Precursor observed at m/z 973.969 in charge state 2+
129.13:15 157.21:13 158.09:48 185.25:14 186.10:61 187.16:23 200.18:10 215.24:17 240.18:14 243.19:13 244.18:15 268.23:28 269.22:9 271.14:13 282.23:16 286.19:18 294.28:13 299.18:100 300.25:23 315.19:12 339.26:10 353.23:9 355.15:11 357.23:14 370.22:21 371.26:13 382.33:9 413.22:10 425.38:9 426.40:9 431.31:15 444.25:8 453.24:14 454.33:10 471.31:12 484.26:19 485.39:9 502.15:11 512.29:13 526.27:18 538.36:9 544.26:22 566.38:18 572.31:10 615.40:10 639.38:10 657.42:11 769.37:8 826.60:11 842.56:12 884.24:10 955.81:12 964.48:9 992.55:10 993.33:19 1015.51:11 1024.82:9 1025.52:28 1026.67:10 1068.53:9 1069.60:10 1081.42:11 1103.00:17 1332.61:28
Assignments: 158.09 y1-NH3; 215.24 a2; 243.19 b2; 286.19 y2-H2O; 484.26 b5-H2O; 502.15 b5; 615.40 b6; 993.33 y8; 1069.60 b10; 1332.61 y11
Best match: LESGDLPLEDALNEFER (fairly confident, 90%)
Formula: C84H131N21O32
Theoretical neutral mass: 1945.9269 Da
Matched intensity: 19%
Observed mass: 1945.923 Da
Order taken from the database: L1-E2, S3-D5, P7-E9, A11-R17

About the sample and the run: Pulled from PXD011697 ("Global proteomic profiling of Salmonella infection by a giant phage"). The protease here was trypsin. Instrument for these spectra: Orbitrap Fusion Lumos. Fragment m/z values are accurate only to about 0.5.